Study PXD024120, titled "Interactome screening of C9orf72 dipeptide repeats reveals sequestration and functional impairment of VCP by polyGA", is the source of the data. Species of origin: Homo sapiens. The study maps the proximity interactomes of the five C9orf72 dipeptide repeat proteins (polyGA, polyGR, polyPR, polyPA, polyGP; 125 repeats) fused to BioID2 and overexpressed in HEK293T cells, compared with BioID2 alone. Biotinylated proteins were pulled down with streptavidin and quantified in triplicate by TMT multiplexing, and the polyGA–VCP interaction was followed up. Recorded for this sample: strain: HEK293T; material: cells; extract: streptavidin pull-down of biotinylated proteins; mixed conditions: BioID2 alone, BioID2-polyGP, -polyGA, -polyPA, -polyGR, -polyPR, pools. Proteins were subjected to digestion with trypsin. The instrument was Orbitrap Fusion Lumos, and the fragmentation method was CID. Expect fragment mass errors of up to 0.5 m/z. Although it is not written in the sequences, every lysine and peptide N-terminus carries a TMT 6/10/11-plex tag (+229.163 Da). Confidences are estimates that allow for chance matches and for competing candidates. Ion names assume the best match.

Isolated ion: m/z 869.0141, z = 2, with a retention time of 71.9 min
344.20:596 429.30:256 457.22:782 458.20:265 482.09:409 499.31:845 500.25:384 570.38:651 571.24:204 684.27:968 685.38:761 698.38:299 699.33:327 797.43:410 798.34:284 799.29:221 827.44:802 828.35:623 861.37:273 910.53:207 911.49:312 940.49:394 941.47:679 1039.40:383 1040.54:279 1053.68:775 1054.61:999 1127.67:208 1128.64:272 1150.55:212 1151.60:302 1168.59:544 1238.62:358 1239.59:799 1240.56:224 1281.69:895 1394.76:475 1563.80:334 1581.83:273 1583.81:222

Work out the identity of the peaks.
499.31 = y4, 684.27 = y6 +GQ, 797.43 = y7 +L, 910.53 = y8 +L, 1039.40 = y9 +E, 344.20 = b1 +N, 457.22 = b2 +I, 570.38 = b3 +L, 698.38 = b4 +Q, 827.44 = b5 +E, 940.49 = b6 +L, 1053.68 = b7 +L, 1238.62 = b9 +GQ, 1150.55 = y10-NH3, 429.30 = a2, 458.20 = b2 13C, 500.25 = y4 13C, 571.24 = b3 13C, 1040.54 = y9 13C

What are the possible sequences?
- NILQELLGQPVQR, secure, 99%

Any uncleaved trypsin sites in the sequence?
No site was missed.

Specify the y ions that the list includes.
y4, y6, y7, y8 and y9.

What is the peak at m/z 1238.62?
The peak at m/z 1238.62 belongs to b9, i.e. the first 9 residues (NILQELLGQ), charge 1+.